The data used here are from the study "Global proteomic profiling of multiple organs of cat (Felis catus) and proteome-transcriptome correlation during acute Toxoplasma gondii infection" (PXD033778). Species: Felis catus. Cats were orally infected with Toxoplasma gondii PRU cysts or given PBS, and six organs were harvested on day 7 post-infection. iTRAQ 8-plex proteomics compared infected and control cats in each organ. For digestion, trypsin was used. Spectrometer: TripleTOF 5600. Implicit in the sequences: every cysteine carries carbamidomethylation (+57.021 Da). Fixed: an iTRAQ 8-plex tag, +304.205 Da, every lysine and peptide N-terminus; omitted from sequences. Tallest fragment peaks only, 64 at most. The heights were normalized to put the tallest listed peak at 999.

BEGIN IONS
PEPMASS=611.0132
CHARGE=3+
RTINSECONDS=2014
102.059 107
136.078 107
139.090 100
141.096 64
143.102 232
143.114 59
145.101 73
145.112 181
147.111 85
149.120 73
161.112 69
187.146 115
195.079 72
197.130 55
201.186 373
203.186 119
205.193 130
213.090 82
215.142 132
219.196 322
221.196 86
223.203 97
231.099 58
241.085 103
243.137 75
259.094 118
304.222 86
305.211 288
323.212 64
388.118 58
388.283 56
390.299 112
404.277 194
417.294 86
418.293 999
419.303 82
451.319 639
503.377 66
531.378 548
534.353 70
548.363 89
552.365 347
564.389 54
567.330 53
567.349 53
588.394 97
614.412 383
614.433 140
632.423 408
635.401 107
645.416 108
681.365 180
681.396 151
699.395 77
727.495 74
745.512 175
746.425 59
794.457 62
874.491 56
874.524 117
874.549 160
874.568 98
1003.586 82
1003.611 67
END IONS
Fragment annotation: 418.293 is b1, 451.319 is y1, 531.378 is b2, 632.423 is b3, 614.412 is b3-H2O, 552.365 is y2, 305.211 is cleaved tag, 745.512 is b4, 874.549 is b5, 681.396 is y3-H2O, 390.299 is a1, 635.401 is y3-CH4SO, 1003.586 is b6, 699.395 is y3, 727.495 is b4-H2O, 534.353 is y2-H2O, 503.377 is a2
Proposed sequence: LITLEEEM[Oxidation]TK
Confidence: secure, 99%
Also possible: none in contention
Elemental formula: C66[13C]14H139N17[15N]2O26S | Theoretical neutral mass: 1830.0270 Da | Precursor error: -5.0 ppm | Cleavages seen: 9 of 9